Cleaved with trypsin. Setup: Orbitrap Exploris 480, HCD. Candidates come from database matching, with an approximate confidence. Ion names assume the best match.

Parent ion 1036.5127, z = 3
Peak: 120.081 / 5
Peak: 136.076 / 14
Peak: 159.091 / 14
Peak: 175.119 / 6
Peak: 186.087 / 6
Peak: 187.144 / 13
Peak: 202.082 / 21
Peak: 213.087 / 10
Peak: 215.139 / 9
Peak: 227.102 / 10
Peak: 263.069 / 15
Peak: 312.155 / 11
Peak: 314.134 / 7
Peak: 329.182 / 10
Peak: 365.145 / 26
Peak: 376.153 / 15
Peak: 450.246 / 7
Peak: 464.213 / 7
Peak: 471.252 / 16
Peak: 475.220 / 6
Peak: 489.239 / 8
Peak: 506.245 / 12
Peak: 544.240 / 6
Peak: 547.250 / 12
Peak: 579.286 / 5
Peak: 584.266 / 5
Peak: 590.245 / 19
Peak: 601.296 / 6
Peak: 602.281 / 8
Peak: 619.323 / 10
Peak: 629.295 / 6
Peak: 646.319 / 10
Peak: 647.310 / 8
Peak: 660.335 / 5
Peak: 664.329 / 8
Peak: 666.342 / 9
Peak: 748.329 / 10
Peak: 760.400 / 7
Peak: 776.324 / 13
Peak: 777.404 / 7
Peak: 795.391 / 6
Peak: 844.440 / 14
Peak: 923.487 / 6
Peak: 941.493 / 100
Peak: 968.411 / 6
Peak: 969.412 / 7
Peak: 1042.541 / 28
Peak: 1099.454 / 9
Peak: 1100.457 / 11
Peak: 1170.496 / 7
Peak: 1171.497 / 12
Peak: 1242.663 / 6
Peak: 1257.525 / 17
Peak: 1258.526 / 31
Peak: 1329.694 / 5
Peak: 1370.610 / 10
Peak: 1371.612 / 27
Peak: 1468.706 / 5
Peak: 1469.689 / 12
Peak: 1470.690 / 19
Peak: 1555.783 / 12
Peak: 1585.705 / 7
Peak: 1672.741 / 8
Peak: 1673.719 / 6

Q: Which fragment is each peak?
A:
506.245 → y(4)
619.323 → y(5)
844.440 → y(7)
941.493 → y(8)
471.252 → y(8)^2
1042.541 → y(9)
1242.663 → y(11)
1329.694 → y(12)
1555.783 → y(14)
202.082 → b(2)
365.145 → b(3)
464.213 → b(4)
664.329 → b(6)
923.487 → y(8)-18
646.319 → b(6)-18
187.144 → int LT-28
213.087 → int PD
215.139 → int LT
227.102 → int PE
312.155 → int PDV
314.134 → int PES
475.220 → int PDVY
590.245 → int PDVYD
666.342 → int PPQITE
776.324 → int PDVYDW
136.076 → immonium Y
159.091 → immonium W

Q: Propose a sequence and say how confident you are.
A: SNYVSLLPDVYDWPESSLTPPQITEEK
ID confidence: almost certain, 99%

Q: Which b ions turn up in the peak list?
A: b2, b3, b4 and b6.